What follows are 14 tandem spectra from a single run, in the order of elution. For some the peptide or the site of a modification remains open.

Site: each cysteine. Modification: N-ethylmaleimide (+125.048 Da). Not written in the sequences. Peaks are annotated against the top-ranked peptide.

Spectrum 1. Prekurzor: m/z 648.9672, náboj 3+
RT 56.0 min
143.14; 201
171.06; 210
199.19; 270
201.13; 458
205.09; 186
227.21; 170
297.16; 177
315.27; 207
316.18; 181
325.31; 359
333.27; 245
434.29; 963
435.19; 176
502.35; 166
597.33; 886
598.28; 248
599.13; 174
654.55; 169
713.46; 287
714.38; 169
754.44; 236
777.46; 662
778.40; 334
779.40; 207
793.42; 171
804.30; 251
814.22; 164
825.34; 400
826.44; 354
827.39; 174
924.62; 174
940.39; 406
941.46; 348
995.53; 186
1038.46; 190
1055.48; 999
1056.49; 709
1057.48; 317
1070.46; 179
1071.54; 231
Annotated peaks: 315.27 is y3-H2O; 325.31 is b5^2+; 333.27 is y3; 434.29 is y4; 435.19 is y4 M+1; 502.35 is b4; 597.33 is y5; 598.28 is y5 M+1; 713.46 is y12-H2O^2+; 777.46 is b7; 778.40 is b7 M+1; 825.34 is y6; 940.39 is y7; 1038.46 is y8-NH3; 1055.48 is y8; 1056.49 is y8 M+1
Interpretation: KLLM(ox)M(ox)AGIDDCYTSAR
Probability correct: 0.99
Bonds covered: 9 of 15 | Residues the ladder does not order: K1-M4, A6-G7, S14-R16

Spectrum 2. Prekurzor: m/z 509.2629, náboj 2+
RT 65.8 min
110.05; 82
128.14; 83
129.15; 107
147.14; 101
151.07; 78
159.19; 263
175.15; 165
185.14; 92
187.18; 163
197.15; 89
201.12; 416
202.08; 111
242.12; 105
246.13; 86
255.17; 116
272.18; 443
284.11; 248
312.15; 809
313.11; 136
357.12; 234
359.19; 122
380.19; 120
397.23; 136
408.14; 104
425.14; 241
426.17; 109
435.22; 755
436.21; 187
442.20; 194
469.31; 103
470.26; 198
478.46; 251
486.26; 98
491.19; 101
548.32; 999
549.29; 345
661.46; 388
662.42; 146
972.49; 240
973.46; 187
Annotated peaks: 175.15 is y1; 201.12 is a1; 255.17 is y2-NH3; 272.18 is y2; 357.12 is b2; 435.22 is y3; 436.21 is y3 M+1; 442.20 is a3; 470.26 is b3; 548.32 is y4; 549.29 is y4 M+1; 661.46 is y5; 662.42 is y5 M+1
Interpretation: CQIIYPR
Probability correct: 0.98
Bonds covered: 5 of 6 | Residues the ladder does not order: C1-Q2

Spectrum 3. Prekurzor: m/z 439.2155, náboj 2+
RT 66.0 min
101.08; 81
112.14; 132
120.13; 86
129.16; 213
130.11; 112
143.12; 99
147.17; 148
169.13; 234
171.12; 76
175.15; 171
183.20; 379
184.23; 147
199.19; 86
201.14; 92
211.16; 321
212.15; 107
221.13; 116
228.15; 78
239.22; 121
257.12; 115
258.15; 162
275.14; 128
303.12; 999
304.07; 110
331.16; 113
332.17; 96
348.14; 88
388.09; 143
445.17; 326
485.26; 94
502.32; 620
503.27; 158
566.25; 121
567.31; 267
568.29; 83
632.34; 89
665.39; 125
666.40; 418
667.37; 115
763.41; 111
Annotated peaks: 120.13 is imm(F); 129.16 is y1-H2O; 147.17 is y1; 201.14 is a1; 257.12 is y2-H2O; 258.15 is y2-NH3; 275.14 is y2; 348.14 is a2; 388.09 is y3; 445.17 is y4; 485.26 is y5-NH3; 502.32 is y5; 503.27 is y5 M+1; 632.34 is y6-NH3
Interpretation: CFGGLQK
Probability correct: 0.99
Bonds covered: 5 of 6 | Residues the ladder does not order: C1-F2

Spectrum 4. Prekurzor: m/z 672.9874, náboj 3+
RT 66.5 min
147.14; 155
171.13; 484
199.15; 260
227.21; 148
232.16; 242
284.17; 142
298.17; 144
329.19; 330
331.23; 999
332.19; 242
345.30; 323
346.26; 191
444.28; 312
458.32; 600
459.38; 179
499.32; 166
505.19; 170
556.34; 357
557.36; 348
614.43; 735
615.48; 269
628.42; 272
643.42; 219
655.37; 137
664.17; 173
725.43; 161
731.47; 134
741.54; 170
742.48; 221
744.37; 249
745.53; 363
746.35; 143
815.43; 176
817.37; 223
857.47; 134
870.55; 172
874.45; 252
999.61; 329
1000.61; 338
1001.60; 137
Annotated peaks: 171.13 is a2; 199.15 is b2; 232.16 is y2; 345.30 is y3; 458.32 is y4; 459.38 is y4 M+1; 557.36 is y5; 614.43 is y6; 615.48 is y6 M+1; 725.43 is y7-NH3; 742.48 is y7; 857.47 is y8
Interpretation: VVSGM(ox)VNCNDDQGVLLGR
Probability correct: 0.90
Bonds covered: 8 of 17 | Source protein: Protein-glutamine gamma-glutamyltransferase 2 (TGM2, P21980) | Position in protein: 223-240 | Residues the ladder does not order: S3-D10, G17-R18

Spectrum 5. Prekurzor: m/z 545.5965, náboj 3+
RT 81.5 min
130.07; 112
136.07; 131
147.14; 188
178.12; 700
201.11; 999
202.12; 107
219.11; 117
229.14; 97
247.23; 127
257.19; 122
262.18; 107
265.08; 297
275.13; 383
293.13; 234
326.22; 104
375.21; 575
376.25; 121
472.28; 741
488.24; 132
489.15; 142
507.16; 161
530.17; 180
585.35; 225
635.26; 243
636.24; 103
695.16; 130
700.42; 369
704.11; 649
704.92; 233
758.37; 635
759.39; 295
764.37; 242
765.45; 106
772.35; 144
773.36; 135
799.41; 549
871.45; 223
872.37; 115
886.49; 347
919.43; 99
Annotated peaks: 130.07 is y1-NH3; 147.14 is y1; 201.11 is a2; 229.14 is b2; 375.21 is y2; 376.25 is y2 M+1; 488.24 is y3; 635.26 is y4; 636.24 is y4 M+1; 704.11 is y10^2+; 758.37 is b6; 759.39 is b6 M+1; 764.37 is y5; 765.45 is y5 M+1; 871.45 is b7; 872.37 is b7 M+1
Interpretation: DIEREDIEFICK
Probability correct: 0.99
Bonds covered: 7 of 11 | Source protein: T-complex protein 1 subunit delta (CCT4, P50991) | Position in protein: 327-338 | Residues the ladder does not order: D1-I2, E3-D6

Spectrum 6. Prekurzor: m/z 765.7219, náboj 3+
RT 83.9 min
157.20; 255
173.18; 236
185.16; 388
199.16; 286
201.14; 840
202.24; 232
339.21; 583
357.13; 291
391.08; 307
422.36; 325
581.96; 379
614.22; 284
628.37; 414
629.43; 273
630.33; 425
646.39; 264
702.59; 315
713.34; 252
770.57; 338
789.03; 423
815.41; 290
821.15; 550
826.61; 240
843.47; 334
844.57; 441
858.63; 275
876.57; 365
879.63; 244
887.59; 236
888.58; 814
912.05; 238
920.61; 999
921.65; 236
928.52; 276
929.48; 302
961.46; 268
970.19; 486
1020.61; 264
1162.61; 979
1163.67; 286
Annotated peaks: 157.20 is b2; 339.21 is b4-H2O; 357.13 is b4; 581.96 is y9^2+; 614.22 is y15^3+; 646.39 is y10^2+; 702.59 is y5; 770.57 is y12^2+; 815.41 is y6; 821.15 is y13^2+; 888.58 is b17-H2O^2+; 920.61 is y15^2+; 928.52 is y7; 961.46 is y16-NH3^2+ or y16-H2O^2+; 970.19 is y16^2+; 1020.61 is y17^2+; 1162.61 is y9; 1163.67 is y9 M+1
Interpretation: VGVTVAQTTM(ox)EPHLLEACVR
Probability correct: 0.99
Bonds covered: 11 of 19 | Residues the ladder does not order: V1-G2, A6-Q7, T9-M10, P12-H13, E16-R20

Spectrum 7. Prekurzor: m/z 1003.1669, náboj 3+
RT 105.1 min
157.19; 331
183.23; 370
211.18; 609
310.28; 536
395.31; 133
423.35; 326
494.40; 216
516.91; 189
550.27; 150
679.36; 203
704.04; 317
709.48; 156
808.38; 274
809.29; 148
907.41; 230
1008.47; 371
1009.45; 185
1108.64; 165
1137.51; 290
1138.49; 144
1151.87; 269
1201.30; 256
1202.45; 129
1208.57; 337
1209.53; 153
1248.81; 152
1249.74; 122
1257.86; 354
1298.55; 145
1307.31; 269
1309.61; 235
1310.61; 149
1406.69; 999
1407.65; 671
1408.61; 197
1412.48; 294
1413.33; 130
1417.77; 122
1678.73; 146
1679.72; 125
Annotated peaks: 157.19 is a2 or y1-H2O; 395.31 is b4; 494.40 is b5; 550.27 is y3; 679.36 is y4; 704.04 is y11^2+; 808.38 is y5; 809.29 is y5 M+1; 907.41 is y6; 1008.47 is y7; 1009.45 is y7 M+1; 1137.51 is y8; 1138.49 is y8 M+1; 1151.87 is y20^2+; 1201.30 is y21^2+; 1208.57 is y9; 1209.53 is y9 M+1; 1248.81 is y22-H2O^2+; 1257.86 is y22^2+; 1307.31 is y23^2+; 1309.61 is y10; 1310.61 is y10 M+1; 1406.69 is y11; 1407.65 is y11 M+1; 1412.48 is y25^2+; 1678.73 is y14; 1679.72 is y14 M+1
Interpretation: AIPLVLVSGNHDIGNTPTAETVEEFCR
Probability correct: 0.99
Bonds covered: 15 of 26 | Source protein: Serine/threonine-protein phosphatase CPPED1 (CPPED1, Q9BRF8) | Position in protein: 118-144 | Residues the ladder does not order: A1-I2, P3-L4, S8-I13, G14-T16, F25-R27

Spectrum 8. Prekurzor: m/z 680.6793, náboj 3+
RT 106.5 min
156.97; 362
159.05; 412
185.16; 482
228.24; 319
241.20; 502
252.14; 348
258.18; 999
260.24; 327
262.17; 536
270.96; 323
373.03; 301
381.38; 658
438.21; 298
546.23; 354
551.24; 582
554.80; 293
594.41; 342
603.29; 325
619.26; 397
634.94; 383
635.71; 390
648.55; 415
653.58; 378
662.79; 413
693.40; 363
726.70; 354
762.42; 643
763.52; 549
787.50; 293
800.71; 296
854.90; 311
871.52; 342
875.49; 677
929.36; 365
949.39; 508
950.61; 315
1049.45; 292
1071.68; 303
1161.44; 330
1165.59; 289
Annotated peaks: 159.05 is imm(W); 258.18 is a2; 381.38 is y3; 438.21 is y8^2+; 619.26 is b5; 648.55 is y6; 762.42 is y7; 875.49 is y8; 1161.44 is y12; 1165.59 is b11
Interpretation: WVLYGLM(ox)GGGDINGPLFSK
Probability correct: 0.90
Bonds covered: 6 of 18 | Source protein: Quinone oxidoreductase PIG3 (TP53I3, Q53FA7) | Position in protein: 235-253 | Residues the ladder does not order: W1-G5, L6-M7, G8-D11, G14-L16, F17-K19

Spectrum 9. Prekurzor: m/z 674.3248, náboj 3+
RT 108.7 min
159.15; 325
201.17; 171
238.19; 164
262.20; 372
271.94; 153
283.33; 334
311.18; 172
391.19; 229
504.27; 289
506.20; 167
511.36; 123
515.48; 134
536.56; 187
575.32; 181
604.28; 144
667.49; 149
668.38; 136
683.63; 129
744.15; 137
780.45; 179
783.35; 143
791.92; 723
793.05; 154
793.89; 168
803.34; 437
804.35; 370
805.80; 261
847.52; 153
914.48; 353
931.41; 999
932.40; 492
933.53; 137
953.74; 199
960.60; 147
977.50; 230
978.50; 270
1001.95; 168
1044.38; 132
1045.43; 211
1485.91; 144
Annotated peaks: 159.15 is imm(W); 262.20 is y2; 283.33 is a2; 311.18 is b2; 391.19 is y3; 504.27 is y4; 575.32 is y5; 783.35 is y13-NH3^2+ or y13-H2O^2+; 791.92 is y13^2+; 803.34 is y6; 931.41 is y7; 932.40 is y7 M+1; 977.50 is b8; 1044.38 is y8
Interpretation: YFQPPGTWIQCALESR
Probability correct: 0.99
Bonds covered: 9 of 15 | Source protein: 60S ribosomal export protein NMD3 (NMD3, Q96D46) | Position in protein: 61-76 | Residues the ladder does not order: Y1-F2, P4-W8, S15-R16

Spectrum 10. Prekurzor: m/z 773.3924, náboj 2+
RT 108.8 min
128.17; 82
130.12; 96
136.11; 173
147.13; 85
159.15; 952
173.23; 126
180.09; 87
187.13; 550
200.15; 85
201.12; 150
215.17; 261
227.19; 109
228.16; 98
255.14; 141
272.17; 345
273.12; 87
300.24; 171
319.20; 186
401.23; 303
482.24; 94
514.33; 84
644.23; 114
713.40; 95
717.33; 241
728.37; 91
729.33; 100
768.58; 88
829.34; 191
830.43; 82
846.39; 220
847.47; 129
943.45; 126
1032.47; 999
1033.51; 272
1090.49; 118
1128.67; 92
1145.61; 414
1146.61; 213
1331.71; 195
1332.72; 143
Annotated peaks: 130.12 is y1-NH3; 147.13 is y1; 159.15 is imm(W); 187.13 is a2; 200.15 is y2-H2O; 201.12 is y2-NH3; 215.17 is b2; 319.20 is y3; 401.23 is b3; 514.33 is b4; 717.33 is y6; 829.34 is b6 or y7-NH3; 846.39 is y7; 847.47 is y7 M+1; 1032.47 is y8; 1033.51 is y8 M+1; 1145.61 is y9; 1146.61 is y9 M+1; 1331.71 is y10; 1332.72 is y10 M+1
Interpretation: TLWIWECGITAK
Probability correct: 0.99
Bonds covered: 7 of 11 | Source protein: Ribonuclease inhibitor (RNH1, P13489) | Position in protein: 260-271 | Residues the ladder does not order: T1-L2, C7-I9, T10-A11

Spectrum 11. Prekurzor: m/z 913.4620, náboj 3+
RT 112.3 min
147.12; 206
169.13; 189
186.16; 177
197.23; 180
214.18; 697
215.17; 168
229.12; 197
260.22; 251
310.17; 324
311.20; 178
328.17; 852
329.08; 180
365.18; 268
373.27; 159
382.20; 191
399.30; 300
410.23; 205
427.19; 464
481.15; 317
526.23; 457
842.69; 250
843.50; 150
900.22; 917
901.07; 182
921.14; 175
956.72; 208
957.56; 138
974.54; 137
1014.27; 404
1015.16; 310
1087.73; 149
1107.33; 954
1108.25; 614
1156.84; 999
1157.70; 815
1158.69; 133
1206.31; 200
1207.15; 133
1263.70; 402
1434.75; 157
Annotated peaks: 147.12 is y1; 186.16 is a2; 214.18 is b2; 260.22 is y2; 310.17 is b3-H2O; 328.17 is b3; 373.27 is y3; 399.30 is a4; 410.23 is b4-NH3; 427.19 is b4; 526.23 is b5; 842.69 is y13^2+ or y20^3+; 900.22 is y14^2+; 956.72 is y15^2+; 1014.27 is y16^2+; 1107.33 is y17^2+; 1156.84 is y18^2+; 1206.31 is y19^2+
Interpretation: VNNVVWDLDRPLEEDCTLELLK
Probability correct: 0.99
Bonds covered: 10 of 21 | Source protein: Threonine--tRNA ligase 1, cytoplasmic (TARS1, P26639) | Position in protein: 122-143 | Residues the ladder does not order: V1-N2, D9-E19

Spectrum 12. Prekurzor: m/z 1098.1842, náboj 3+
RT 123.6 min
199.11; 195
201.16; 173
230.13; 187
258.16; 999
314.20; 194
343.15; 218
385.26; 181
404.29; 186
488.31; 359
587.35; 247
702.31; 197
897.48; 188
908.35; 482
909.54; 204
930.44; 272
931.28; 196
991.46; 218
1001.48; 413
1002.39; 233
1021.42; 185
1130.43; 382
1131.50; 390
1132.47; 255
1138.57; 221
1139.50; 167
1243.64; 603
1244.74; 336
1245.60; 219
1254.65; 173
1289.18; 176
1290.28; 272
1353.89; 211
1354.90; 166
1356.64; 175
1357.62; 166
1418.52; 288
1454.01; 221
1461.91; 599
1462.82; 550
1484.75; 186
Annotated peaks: 230.13 is a3; 258.16 is b3; 488.31 is y3; 587.35 is y4 or b6; 702.31 is y5; 930.44 is y6; 931.28 is y6 M+1; 1001.48 is y7; 1002.39 is y7 M+1; 1130.43 is y8; 1243.64 is y9; 1244.74 is y9 M+1; 1289.18 is y22^2+; 1353.89 is y23^2+ or b25^2+; 1356.64 is y10; 1357.62 is y10 M+1; 1418.52 is y24^2+; 1461.91 is y25^2+; 1484.75 is y11
Interpretation: GAEISEENSEGGLHVDLAQIIEACDVCLK
Probability correct: 0.50
Could also be: GAELSEENSEGGLHVDLAQIIEACDVCLK (0.50)
The sequence fits with Ile and with Leu.

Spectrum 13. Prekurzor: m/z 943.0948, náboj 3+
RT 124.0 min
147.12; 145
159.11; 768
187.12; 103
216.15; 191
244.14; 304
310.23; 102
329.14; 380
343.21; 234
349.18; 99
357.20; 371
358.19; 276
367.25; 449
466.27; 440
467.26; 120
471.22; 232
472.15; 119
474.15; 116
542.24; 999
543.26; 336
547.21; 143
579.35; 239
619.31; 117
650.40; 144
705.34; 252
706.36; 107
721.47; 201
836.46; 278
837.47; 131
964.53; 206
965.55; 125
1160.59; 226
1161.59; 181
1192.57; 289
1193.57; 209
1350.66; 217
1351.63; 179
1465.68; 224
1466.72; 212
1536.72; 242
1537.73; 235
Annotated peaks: 147.12 is y1; 159.11 is imm(W); 310.23 is y2; 329.14 is a3; 349.18 is y3-H2O; 357.20 is b3; 367.25 is y3; 466.27 is y4; 467.26 is y4 M+1; 471.22 is b4; 542.24 is b5; 543.26 is b5 M+1; 579.35 is y5; 650.40 is y6; 705.34 is b6; 706.36 is b6 M+1; 721.47 is y7; 836.46 is y8; 837.47 is y8 M+1; 964.53 is y9; 965.55 is y9 M+1; 1160.59 is b10; 1161.59 is b10 M+1; 1192.57 is y10; 1193.57 is y10 M+1; 1350.66 is y12; 1351.63 is y12 M+1; 1465.68 is y13; 1466.72 is y13 M+1; 1536.72 is y14; 1537.73 is y14 M+1
Interpretation: (ac)-AGWNAYIDNLMADGTCQDAAIVGYK
Probability correct: 0.99
Bonds covered: 18 of 24 | Source protein: Profilin-1 (PFN1, P07737) | Position in protein: 2-26 | Residues the ladder does not order: A1-W3, I7-L10, G14-T15

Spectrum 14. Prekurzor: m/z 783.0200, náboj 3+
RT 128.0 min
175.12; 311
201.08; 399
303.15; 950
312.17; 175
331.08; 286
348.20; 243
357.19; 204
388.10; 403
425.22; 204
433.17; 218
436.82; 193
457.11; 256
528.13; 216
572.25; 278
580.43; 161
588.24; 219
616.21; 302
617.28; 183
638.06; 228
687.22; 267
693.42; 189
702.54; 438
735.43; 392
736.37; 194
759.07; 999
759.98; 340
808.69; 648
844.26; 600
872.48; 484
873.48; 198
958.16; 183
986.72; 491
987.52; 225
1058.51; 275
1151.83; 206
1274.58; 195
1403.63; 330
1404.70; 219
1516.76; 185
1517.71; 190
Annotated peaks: 175.12 is y1; 201.08 is a1; 312.17 is y2; 331.08 is b4^2+; 348.20 is a2; 425.22 is y3; 433.17 is b3; 436.82 is y6^2+; 528.13 is b8-H2O^2+; 572.25 is y4; 580.43 is y8^2+; 638.06 is y9^2+; 693.42 is y10-H2O^2+; 702.54 is y10^2+; 735.43 is y5; 736.37 is y5 M+1; 759.07 is y11^2+; 808.69 is y12^2+; 844.26 is y13^2+; 872.48 is y6; 873.48 is y6 M+1; 958.16 is y14^2+; 986.72 is y15^2+; 1058.51 is y7; 1274.58 is y9; 1403.63 is y10; 1404.70 is y10 M+1; 1516.76 is y11; 1517.71 is y11 M+1
Interpretation: CFGCAVIEDTWHYFLHR
Probability correct: 0.99
Bonds covered: 15 of 16 | Source protein: Methylsterol monooxygenase 1 (MSMO1, Q15800) | Position in protein: 142-158 | Residues the ladder does not order: C1-F2

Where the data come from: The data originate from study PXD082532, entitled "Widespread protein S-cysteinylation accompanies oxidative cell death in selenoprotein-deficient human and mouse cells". Organisms in this study: Homo sapiens and Mus musculus. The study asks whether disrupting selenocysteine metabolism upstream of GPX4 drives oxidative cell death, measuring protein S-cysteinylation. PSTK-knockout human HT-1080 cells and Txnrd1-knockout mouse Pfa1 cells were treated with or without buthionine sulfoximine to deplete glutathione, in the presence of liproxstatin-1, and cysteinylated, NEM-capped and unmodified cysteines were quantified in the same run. Sample conditions: extract: in-gel tryptic digest. Protein digestion was performed with trypsin. These are HCD spectra acquired on Orbitrap Fusion Lumos. Low-resolution MS/MS; allow 0.5 m/z on fragment masses.